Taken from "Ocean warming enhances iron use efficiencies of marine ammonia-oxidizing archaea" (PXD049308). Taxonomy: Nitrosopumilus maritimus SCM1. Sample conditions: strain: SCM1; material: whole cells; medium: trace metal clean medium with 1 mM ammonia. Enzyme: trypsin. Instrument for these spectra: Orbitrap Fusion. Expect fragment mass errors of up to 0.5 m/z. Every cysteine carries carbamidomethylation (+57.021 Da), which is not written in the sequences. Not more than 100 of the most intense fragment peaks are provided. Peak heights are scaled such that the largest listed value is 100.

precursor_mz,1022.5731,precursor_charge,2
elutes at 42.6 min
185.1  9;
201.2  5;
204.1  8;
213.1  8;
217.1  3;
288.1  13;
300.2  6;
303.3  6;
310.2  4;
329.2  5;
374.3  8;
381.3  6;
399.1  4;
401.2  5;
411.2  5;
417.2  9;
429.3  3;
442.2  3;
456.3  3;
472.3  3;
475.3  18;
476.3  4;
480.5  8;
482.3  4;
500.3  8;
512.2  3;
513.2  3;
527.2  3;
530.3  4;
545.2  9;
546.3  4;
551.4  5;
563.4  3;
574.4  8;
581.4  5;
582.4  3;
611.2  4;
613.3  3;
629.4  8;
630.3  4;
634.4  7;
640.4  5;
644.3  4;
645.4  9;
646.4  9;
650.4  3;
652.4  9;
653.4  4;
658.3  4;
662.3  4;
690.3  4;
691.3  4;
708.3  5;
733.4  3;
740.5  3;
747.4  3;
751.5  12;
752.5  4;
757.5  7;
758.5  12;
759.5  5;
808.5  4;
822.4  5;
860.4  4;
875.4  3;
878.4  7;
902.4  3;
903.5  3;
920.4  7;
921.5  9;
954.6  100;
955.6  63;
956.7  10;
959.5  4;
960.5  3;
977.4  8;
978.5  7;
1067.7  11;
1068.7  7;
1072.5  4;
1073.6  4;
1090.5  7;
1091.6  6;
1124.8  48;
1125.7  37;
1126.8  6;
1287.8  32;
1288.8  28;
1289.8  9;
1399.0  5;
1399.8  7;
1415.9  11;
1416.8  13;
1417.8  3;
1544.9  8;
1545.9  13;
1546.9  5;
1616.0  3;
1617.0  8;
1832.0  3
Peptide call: LVSEAEQYGIPVLAVTAVGK - high, 99%
Mass error: +3.1 ppm | Matched intensity: 63% | Bond coverage: 16 of 19 | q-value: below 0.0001 | Protein match: Fructose-bisphosphate aldolase (Nmar_1078, A9A4J6) | Precursor neutral mass: 2043.132 Da
What each peak is:
* 185.1 = a2
* 204.1 = y2
* 213.1 = b2
* 300.2 = b3
* 303.3 = y3
* 374.3 = y4
* 401.2 = a4
* 411.2 = b4-18
* 429.3 = b4
* 472.3 = a5
* 475.3 = y5
* 476.3 = y5 isotope
* 482.3 = b5-18
* 500.3 = b5
* 574.4 = y6
* 629.4 = b6
* 630.3 = b6 isotope
* 645.4 = y7
* 757.5 = b7
* 758.5 = y8
* 759.5 = y8 isotope
* 808.5 = y16^2
* 902.4 = b8-18
* 920.4 = b8
* 954.6 = y10
* 955.6 = y10 isotope
* 959.5 = b9-18
* 977.4 = b9
* 1067.7 = y11
* 1068.7 = y11 isotope
* 1072.5 = b10-18
* 1090.5 = b10
* 1091.6 = b10 isotope
* 1124.8 = y12
* 1125.7 = y12 isotope
* 1287.8 = y13
* 1288.8 = y13 isotope
* 1399.8 = b13
* 1415.9 = y14
* 1544.9 = y15
* 1616.0 = y16
* 1832.0 = y18